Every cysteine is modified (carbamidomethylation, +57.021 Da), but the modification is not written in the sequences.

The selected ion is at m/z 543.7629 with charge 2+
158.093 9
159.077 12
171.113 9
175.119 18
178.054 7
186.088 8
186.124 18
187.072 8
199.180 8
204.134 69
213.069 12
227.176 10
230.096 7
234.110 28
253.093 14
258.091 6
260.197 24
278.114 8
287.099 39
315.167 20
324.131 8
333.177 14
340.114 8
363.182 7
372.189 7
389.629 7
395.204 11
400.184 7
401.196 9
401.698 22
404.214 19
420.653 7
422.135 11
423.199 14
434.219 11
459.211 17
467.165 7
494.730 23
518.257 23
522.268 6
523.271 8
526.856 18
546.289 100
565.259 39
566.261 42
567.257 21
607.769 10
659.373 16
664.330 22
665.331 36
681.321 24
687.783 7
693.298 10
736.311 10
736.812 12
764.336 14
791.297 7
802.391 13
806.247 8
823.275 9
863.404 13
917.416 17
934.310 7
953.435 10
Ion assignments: 158.093 -> y1-NH3, 171.113 -> b2, 175.119 -> y1, 363.182 -> y3, 395.204 -> a4, 401.196 -> y7++, 423.199 -> b4, 434.219 -> y4, 522.268 -> b5, 565.259 -> y5, 664.330 -> y6
Putative peptide: VADHVMAGMR
Confidence: 0.90
Mods: none | Elemental formula: C44H75N15O13S2 | Mass error: +0.2 ppm | Bonds covered: 7 of 9 | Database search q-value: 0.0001 | Protein: Ferroxidase-like protein (FOX1, Q8LL91) | Protein's organism: Chlamydomonas reinhardtii | Order not shown by the fragments: V1-A2, G8-M9

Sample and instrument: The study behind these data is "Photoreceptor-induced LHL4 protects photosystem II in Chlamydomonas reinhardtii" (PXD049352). Sample: Chlamydomonas reinhardtii. Enzyme used for proteolysis: trypsin. Instrument of acquisition: Orbitrap Exploris 480.